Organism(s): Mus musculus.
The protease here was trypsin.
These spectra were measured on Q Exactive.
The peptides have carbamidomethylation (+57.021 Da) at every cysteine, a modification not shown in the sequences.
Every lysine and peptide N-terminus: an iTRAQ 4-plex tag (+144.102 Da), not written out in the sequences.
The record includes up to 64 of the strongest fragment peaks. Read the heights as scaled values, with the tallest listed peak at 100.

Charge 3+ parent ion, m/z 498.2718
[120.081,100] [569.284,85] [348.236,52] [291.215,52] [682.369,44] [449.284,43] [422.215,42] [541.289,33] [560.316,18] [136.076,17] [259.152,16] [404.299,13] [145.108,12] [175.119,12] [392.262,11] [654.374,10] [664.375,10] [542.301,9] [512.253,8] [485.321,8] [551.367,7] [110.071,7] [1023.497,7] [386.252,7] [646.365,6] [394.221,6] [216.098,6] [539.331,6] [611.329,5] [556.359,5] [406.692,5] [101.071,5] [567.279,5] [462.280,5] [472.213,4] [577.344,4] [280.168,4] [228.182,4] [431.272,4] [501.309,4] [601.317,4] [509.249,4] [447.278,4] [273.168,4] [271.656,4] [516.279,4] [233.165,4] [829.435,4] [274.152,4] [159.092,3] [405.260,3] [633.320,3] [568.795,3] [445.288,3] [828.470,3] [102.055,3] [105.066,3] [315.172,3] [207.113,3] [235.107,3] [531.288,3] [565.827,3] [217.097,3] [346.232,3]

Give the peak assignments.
[(291.215, "y1 +K"), (348.236, "y2 +G"), (449.284, "y3 +T"), (577.344, "y4 +Q"), (664.375, "y5 +S"), (259.152, "b1 +N"), (422.215, "b2 +Y"), (569.284, "b3 +F"), (682.369, "b4 +L"), (829.435, "b5 +F"), (431.272, "y3-H2O"), (560.316, "y4-NH3"), (280.168, "y4-H2O++"), (646.365, "y5-H2O"), (394.221, "a2"), (541.289, "a3"), (654.374, "a4"), (207.113, "FS-CO internal"), (216.098, "SQ internal"), (217.097, "FS-H2O internal"), (235.107, "FS internal"), (101.071, "imm(Q)"), (120.081, "imm(F)"), (136.076, "imm(Y)"), (145.108, "cleaved tag")]

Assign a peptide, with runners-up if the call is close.
NYFLFSQTGK - confident

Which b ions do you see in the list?
b1, b2, b3, b4 and b5.

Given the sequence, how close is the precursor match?
The calculated m/z equals 498.2728; accordingly, the error equals -2.0 ppm.

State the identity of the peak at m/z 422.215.
m/z 422.215 corresponds to b2, i.e. the first 2 residues (NY), charge 1+.